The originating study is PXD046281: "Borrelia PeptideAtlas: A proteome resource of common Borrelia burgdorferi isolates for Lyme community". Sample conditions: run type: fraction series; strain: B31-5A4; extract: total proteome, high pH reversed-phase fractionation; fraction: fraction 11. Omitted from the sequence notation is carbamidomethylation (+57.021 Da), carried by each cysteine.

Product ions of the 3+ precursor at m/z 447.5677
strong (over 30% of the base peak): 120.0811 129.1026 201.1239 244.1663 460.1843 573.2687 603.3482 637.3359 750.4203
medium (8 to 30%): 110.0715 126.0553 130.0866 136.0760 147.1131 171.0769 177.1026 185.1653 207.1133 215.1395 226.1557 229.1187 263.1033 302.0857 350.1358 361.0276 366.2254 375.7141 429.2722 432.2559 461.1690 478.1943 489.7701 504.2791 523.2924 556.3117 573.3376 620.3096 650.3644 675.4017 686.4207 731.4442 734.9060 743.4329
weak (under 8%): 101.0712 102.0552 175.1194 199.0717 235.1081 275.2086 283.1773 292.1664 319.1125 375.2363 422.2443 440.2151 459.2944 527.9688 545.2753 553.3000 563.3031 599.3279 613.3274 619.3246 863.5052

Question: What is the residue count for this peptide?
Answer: Its length is 11 residues.

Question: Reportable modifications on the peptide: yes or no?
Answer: Yes, it has oxidation on M9.

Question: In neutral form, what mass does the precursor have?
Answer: 1339.681 Da, which is the difference m/z − 1.00728 multiplied by 3.

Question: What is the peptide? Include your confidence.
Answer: QSFDILNTM(ox)KK - confident

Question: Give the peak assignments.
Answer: y1-H2O at 129.10, immonium F at 120.08, b4-H2O at 460.18, y5 at 637.34, y6 at 750.42, b5-H2O at 573.27, y5-CH4SO at 573.34, y1 at 147.11, y6-CH4SO at 686.42, y4 at 523.29, y8 2+ at 489.77, y6 2+ at 375.71, y5-NH3 at 620.31, y1-NH3 at 130.09, y7 2+ at 432.26, b4-NH3 at 461.17, internal-SFD at 350.14, b4 at 478.19, a1 at 101.07, y2 at 275.21, y4-CH4SO at 459.29, y9 2+ at 563.30, y5-H2O at 619.32, b2-NH3 at 199.07, y3 at 422.24, y7 at 863.51

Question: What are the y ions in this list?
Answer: y1, y2, y3, y4, y5, y6, y7, y8 and y9.